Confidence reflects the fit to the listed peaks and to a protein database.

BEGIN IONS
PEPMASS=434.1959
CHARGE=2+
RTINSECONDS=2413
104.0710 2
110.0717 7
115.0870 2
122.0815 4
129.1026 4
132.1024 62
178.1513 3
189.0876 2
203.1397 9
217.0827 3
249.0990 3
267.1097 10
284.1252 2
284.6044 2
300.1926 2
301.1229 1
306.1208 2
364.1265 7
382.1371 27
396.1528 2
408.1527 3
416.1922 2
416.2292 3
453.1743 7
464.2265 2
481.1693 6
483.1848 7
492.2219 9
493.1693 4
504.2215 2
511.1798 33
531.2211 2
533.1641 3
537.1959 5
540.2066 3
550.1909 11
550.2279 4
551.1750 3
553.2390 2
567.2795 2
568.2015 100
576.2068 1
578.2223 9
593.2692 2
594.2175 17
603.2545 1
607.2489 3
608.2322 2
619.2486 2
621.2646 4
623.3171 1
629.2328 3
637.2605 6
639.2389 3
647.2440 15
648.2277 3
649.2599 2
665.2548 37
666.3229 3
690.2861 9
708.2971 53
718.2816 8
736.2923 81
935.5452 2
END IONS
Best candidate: DEHEGPAL (0.99)
Modifications: none; Elemental formula: C36H54N10O15; Share of listed intensity explained: 79%; Backbone bonds with an ion: 6 of 7; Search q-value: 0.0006; Source protein: Proteasome subunit beta type-2 (PSMB2, P49721); Taxon: Homo sapiens
Labelled peaks: Imm-H at 110.0717; y1+ at 132.1024; y2+ at 203.1397; a2+ at 217.0827; int(EH-H2O) at 249.0990; int(EH) at 267.1097; int(EGP) at 284.1252; b5++ at 284.6044; y3+ at 300.1926; b3-H2O+ at 364.1265; b3+ at 382.1371; int(EHE) at 396.1528; int(EHEG) at 453.1743; a4+ at 483.1848; b4-H2O+ at 493.1693; b4+ at 511.1798; a5+ at 540.2066; b5-H2O+ at 550.1909; b5+ at 568.2015; y6+ at 623.3171; a6+ at 637.2605; b6-H2O+ at 647.2440; b6+ at 665.2548; a7+ at 708.2971; b7-H2O+ at 718.2816; b7+ at 736.2923

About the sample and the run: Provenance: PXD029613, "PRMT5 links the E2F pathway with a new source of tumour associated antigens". Source species: Homo sapiens. Sample details: strain: HCT116; material: colon cancer cells. Digestion protocol: none (no protease). Source instrument: Orbitrap Fusion Lumos.